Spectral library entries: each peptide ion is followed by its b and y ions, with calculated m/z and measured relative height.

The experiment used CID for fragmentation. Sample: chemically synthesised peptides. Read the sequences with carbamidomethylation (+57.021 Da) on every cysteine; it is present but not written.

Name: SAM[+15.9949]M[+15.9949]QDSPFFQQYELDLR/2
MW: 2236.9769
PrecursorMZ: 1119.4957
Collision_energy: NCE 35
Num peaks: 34
403.230 18 y3
453.147 5 b4
516.314 23 y4
581.206 7 b5
606.306 1 y9++
645.357 31 y5
696.233 14 b6
728.367 2 y11++
771.883 1 y12++
783.265 17 b7
808.420 47 y6
829.396 1 y13++
880.318 3 b8
893.426 1 y14++
936.479 40 y7
966.943 10 y15++
1027.386 18 b9
1040.461 25 y16++
1064.537 52 y8
1075.980 10 y17++
1174.454 21 b10
1211.605 44 y9
1302.513 20 b11
1358.674 6 y10
1430.572 20 b12
1455.727 100 y11
1542.759 53 y12
1593.635 17 b13
1657.786 20 y13
1722.677 12 b14
1785.844 5 y14
1835.761 19 b15
1932.880 5 y15
1950.788 12 b16

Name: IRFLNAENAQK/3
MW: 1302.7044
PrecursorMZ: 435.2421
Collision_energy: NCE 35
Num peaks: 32
138.089 1 y2++
147.113 8 y1
209.134 1 b3++
230.629 5 y4++
265.676 2 b4++
270.192 7 b2
275.171 4 y2
295.151 4 y5++
322.698 39 b5++
330.669 29 y6++
346.208 17 y3
358.216 30 b6++
387.691 15 y7++
417.261 6 b3
422.737 31 b7++
444.233 2 y8++
460.251 100 y4
479.759 7 b8++
515.277 14 b9++
517.767 3 y9++
530.345 25 b4
579.307 39 b10++
589.294 48 y5
595.817 6 y10++
644.388 25 b5
660.331 32 y6
715.425 12 b6
774.374 5 y7
844.468 2 b7
887.458 1 y8
958.510 1 b8
1029.548 1 b9

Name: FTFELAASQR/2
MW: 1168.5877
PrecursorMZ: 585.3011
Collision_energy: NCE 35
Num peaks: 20
175.119 2 y1
249.123 17 b2
303.178 12 y2
387.709 1 y7++
390.210 68 y3
396.192 2 b3
461.243 100 y8++
461.247 100 y4
511.767 2 y9++
525.234 23 b4
532.284 87 y5
638.318 32 b5
645.368 45 y6
709.356 34 b6
774.410 22 y7
780.393 32 b7
867.425 7 b8
921.479 48 y8
995.483 6 b9
1022.527 2 y9

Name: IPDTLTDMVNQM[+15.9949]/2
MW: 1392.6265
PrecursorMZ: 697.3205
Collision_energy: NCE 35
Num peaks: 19
211.144 1 b2
294.112 10 y2
326.171 6 b3
408.155 46 y3
427.219 3 b4
507.223 17 y4
540.303 20 b5
638.264 18 y5
641.350 28 b6
753.291 17 y6
756.377 18 b7
854.338 19 y7
887.418 26 b8
967.422 4 y8
986.486 100 b9
1068.470 2 y9
1100.529 27 b10
1183.497 1 y10
1228.588 37 b11

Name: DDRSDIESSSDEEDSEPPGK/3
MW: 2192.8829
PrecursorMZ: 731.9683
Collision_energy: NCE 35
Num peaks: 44
231.061 1 b2
237.601 1 b4++
264.145 1 y5++
301.187 6 y3
365.174 2 y7++
387.162 2 b3
398.240 65 y4
416.178 1 b7++
429.696 1 y8++
459.694 1 b8++
474.194 1 b4
503.210 2 b9++
527.282 5 y5
546.726 2 b10++
551.730 2 y10++
589.221 3 b5
595.246 4 y11++
604.239 6 b11++
614.314 24 y6
668.760 9 b12++
682.278 4 y13++
702.305 7 b6
746.800 1 y14++
790.795 7 b14++
803.342 1 y15++
831.348 5 b7
834.311 6 b15++
858.384 11 y8
860.855 1 y16++
898.832 100 b16++
918.380 9 b8
947.359 8 b17++
982.422 1 y18++
987.427 4 y9
995.885 1 b18++
1005.412 2 b9
1024.396 5 b19++
1092.444 1 b10
1102.453 3 y10
1189.485 2 y11
1207.471 1 b11
1276.518 1 y12
1336.514 1 b12
1465.556 1 b13

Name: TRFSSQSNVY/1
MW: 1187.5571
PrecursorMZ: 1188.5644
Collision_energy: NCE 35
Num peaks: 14
395.193 1 y3
405.224 6 b3
482.225 2 y4
492.257 9 b4
579.289 10 b5
610.283 5 y5
697.315 4 y6
707.347 20 b6
784.347 2 y7
794.379 13 b7
908.422 100 b8
931.416 1 y8
1007.490 80 b9
1087.517 24 y9